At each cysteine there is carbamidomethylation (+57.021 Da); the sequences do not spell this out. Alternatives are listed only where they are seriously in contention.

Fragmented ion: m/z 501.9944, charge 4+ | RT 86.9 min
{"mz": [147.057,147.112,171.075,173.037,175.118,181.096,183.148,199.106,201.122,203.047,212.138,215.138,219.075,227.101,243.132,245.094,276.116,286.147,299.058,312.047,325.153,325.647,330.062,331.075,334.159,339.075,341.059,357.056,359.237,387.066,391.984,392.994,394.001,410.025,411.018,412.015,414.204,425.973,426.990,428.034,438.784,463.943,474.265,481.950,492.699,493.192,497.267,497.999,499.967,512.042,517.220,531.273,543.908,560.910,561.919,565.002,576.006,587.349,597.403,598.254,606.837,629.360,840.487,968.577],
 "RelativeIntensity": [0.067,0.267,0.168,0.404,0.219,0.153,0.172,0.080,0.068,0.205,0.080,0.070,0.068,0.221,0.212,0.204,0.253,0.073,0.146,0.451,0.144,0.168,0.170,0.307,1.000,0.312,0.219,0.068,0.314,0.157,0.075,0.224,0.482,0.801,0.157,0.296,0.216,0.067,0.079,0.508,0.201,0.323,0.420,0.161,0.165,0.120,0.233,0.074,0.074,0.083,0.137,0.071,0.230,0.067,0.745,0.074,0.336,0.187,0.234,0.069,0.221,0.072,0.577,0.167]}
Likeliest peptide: REQDS[+79.9663]PPM[+15.9949]KPGVLDAIR
Reliability: very high, 99%
Modifications: phosphorylation on S5 and oxidation on M8; Molecular formula: C81H138N25O30PS; Matched intensity: 17%; From protein: Reticulon-1 (Rtn1, Q64548); Location: 481-497; Species: Rattus norvegicus; Observed mass: 2003.948 Da
Explained peaks: 175.118: y1+; 359.237: y3+; 474.265: y4+; 587.349: y5+; 840.487: y8+; 968.577: y9+; 606.837: y11++; 286.147: b2+; 414.204: b3+; 598.254: b5-H3PO4+

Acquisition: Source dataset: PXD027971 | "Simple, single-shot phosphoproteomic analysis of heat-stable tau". The study covers Macaca mulatta and Rattus norvegicus. Peptides were generated by digestion with trypsin. Tandem mass spectra were obtained on Q Exactive.